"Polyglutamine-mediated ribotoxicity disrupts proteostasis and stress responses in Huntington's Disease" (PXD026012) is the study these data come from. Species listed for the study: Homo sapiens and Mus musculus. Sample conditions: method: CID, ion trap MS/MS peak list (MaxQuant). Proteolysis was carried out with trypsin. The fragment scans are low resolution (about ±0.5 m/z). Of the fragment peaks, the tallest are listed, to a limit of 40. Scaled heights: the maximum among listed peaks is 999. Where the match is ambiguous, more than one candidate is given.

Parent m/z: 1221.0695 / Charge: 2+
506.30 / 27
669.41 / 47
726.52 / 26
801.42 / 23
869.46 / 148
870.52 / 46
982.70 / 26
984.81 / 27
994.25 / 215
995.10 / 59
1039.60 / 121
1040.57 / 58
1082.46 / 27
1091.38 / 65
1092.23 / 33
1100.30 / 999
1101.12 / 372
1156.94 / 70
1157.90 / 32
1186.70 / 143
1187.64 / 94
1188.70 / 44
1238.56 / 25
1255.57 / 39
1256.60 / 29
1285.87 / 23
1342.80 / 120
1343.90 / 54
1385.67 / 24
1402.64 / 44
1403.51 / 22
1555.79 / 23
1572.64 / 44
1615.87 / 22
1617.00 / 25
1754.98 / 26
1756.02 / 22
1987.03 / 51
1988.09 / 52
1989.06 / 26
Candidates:
1. (+57.02)-ANPDPNC(+57.02)C(+57.02)LGVFGLSLYTTER - 65%
Neutral mass: 2440.124 Da
Labelled peaks: 506.30: y4+ | 669.41: y5+ | 869.46: y7+ | 982.70: y8+ | 1039.60: y9+ | 1186.70: y10+ | 1285.87: y11+ | 1342.80: y12+ | 1615.87: y14+ | 1987.03: y17+ | 994.25: y17++ | 1100.30: y19++ | 1255.57: b11+ | 1402.64: b12+ | 1572.64: b14+ | 1082.46: b9-NH3+ | 1238.56: b11-NH3+ | 1385.67: b12-NH3+ | 1555.79: b14-NH3+ | 1754.98: b16-H2O+ | 870.52: y7+ iso1 | 1040.57: y9+ iso1 | 1187.64: y10+ iso1 | 1256.60: b11+ iso1 | 1343.90: y12+ iso1 | 1403.51: b12+ iso1 | 1617.00: y14+ iso1 | 1756.02: b16-H2O+ iso1 | 1988.09: y17+ iso1